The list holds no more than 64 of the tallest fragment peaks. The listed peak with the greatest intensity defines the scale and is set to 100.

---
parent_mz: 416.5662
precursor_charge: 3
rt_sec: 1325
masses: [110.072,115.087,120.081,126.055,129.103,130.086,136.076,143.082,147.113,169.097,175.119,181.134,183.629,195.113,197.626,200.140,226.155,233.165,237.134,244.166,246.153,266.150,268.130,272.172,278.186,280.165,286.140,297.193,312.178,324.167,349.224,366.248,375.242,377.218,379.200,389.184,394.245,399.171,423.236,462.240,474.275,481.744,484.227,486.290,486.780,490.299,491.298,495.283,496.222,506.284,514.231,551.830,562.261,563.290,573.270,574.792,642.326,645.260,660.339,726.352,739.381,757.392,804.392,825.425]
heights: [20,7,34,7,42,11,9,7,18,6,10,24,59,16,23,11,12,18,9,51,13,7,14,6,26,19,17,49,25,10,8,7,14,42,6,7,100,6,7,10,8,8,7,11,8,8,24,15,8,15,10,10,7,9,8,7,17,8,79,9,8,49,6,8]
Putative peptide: KAPPPPPTSMPK
Match confidence: 0.99
Modified residues: none
Molecular formula: C57H94N14O15S
Error: +1.9 ppm
Matched intensity: 60%
Protein's organism: Homo sapiens
Precursor neutral mass: 1246.677 Da
Interpreted peaks:
y1 147.113
y2 244.166
y4 462.240
y5 563.290
y6 660.339
y7 757.392
y7++ 379.200
b2 200.140
b3 297.193
b4 394.245
b4++ 197.626
b5 491.298
b5++ 246.153
y1-H2O 129.103
y1-NH3 130.086
y2-H2O 226.155
y6-H2O 642.326
y7-H2O 739.381
b3-NH3 280.165
b4-NH3 377.218
b5-NH3 474.275
a4 366.248
internal AP 169.097
internal PP 195.113
internal APP 266.150
internal PTS-H2O 268.130
internal PTS 286.140
internal PPTSM 514.231

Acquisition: organism=Homo sapiens. Protease: trypsin. MS2 fragmentation method: HCD.